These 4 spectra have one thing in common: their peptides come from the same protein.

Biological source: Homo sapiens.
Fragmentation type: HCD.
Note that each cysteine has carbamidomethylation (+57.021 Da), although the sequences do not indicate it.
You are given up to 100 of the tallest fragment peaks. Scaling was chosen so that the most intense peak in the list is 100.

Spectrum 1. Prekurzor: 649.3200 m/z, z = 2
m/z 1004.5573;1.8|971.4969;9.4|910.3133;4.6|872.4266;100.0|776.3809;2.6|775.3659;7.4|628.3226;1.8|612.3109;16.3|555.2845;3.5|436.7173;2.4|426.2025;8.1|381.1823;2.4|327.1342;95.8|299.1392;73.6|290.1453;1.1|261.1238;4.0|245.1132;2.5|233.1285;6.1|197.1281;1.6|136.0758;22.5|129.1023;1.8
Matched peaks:
136.0758 imm(Y)
197.1281 int VP
233.1285 int PY-CO
245.1132 y2
261.1238 int PY
299.1392 a2
327.1342 b2
426.2025 b3
436.7173 y8 2+
555.2845 y5
612.3109 y6
628.3226 int PYGGPR
872.4266 y8
971.4969 y9
Peptide candidates:
  YYVPYGGPRPE - probable, 90%

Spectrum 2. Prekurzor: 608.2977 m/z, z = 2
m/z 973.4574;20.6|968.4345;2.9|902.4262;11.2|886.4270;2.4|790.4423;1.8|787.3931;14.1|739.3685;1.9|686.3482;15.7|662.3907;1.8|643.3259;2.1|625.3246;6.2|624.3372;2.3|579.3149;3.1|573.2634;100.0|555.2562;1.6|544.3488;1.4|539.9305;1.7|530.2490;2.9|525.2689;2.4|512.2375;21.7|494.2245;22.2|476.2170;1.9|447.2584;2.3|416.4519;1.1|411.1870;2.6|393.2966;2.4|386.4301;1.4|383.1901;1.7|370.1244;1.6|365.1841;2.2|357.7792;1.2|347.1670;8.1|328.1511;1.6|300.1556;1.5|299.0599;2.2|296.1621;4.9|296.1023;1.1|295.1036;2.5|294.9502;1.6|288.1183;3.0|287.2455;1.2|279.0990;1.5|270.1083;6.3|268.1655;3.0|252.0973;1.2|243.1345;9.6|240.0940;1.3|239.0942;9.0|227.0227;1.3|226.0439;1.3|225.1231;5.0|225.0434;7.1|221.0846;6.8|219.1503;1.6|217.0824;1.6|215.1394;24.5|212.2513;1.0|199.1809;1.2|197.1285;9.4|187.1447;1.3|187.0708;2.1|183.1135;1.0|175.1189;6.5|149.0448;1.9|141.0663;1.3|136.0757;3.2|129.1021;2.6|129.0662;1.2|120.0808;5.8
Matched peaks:
175.1189 y1
187.0708 int AD
215.1394 a2
217.0824 int DT
225.1231 b2-H2O
243.1345 b2
270.1083 int ADT-H2O
288.1183 int ADT
296.1621 b3-H2O
300.1556 int LAD
347.1670 y3
411.1870 b4-H2O
476.2170 y4
512.2375 b5-H2O
530.2490 b5
555.2562 y5-H2O
573.2634 y5
625.3246 b6-H2O
643.3259 b6
686.3482 y6
787.3931 y7
902.4262 y8
973.4574 y9
Peptide candidates:
  ELADTLPEGDR - confident, 99%

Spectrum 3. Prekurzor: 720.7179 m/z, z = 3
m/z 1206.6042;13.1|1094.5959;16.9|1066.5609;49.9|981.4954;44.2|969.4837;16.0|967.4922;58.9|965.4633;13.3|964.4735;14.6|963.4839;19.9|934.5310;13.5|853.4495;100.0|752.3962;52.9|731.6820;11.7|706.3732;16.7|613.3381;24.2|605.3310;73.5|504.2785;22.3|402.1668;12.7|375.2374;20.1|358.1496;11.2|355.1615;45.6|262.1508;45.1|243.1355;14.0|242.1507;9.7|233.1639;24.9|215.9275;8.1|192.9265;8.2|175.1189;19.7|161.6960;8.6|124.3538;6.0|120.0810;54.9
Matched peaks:
120.0810 imm(F)
175.1189 y1
242.1507 int LQ
243.1355 int EL
262.1508 y2
355.1615 int PEQ
375.2374 y3
504.2785 y4
605.3310 y5
613.3381 b6
752.3962 y6
853.4495 y7
963.4839 y8-H2O
964.4735 y8-NH3
967.4922 b9
981.4954 y8
1066.5609 b10
1094.5959 y9
Peptide candidates:
  MPLSIAPEQVLQTFTELSR - confident, 99%

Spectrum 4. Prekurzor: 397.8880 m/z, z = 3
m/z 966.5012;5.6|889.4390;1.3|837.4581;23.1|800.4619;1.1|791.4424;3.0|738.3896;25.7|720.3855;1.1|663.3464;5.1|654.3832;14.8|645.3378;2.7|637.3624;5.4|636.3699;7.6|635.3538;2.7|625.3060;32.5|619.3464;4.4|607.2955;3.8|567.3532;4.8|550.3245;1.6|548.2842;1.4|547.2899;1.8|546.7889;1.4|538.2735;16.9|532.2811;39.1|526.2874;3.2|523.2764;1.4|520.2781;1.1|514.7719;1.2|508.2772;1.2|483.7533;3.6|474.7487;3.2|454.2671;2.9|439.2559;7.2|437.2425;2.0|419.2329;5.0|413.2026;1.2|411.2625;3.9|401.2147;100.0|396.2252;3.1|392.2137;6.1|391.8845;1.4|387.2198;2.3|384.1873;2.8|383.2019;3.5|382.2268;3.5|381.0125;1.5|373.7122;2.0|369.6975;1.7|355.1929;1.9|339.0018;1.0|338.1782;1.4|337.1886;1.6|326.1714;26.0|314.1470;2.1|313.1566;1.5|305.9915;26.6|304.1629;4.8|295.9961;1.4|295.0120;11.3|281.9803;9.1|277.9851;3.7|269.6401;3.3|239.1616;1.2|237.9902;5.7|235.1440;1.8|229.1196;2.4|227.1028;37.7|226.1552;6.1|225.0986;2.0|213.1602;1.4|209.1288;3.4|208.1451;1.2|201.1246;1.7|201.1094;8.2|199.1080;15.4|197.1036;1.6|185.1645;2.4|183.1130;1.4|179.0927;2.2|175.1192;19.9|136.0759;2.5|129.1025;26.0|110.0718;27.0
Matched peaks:
110.0718 imm(H)
175.1192 y1
183.1130 int LS-H2O
185.1645 int VL-CO
197.1036 int SH-CO
199.1080 int PE-CO
201.1094 y3 2+
201.1246 int LS
208.1451 b2-H2O
209.1288 b2-NH3
213.1602 int VL
225.0986 int SH
226.1552 b2
227.1028 int PE
229.1196 int EV
269.6401 y4 2+
304.1629 y2
313.1566 y5 2+
326.1714 int PEV
337.1886 b3-H2O
369.6975 y6 2+
383.2019 y3-H2O
384.1873 y3-NH3
387.2198 b7-H2O 2+
391.8845 parent-H2O 3+
392.2137 parent-NH3 3+
396.2252 b7 2+
401.2147 y3
419.2329 y7 2+
437.2425 b4-NH3
439.2559 int PEVL
454.2671 b4
474.7487 y8-H2O 2+
483.7533 y8 2+
523.2764 y9-H2O 2+
526.2874 int PEVLS
532.2811 y9 2+
538.2735 y4
550.3245 b5-NH3
567.3532 b5
607.2955 y5-H2O
625.3060 y5
636.3699 b6-H2O
637.3624 b6-NH3
654.3832 b6
663.3464 int PEVLSH
720.3855 y6-H2O
738.3896 y6
791.4424 b7
837.4581 y7
966.5012 y8
Peptide candidates:
  KPEVLSHPER - confident, 99%

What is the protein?
Trehalase (TREH, O43280).

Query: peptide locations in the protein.
MPLSIAPEQVLQTFTELSR (57-75), KPEVLSHPER (143-152), YYVPYGGPRPE (278-288), ELADTLPEGDR (295-305).

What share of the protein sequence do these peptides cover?
That is 51 of 583 residues, so 9%.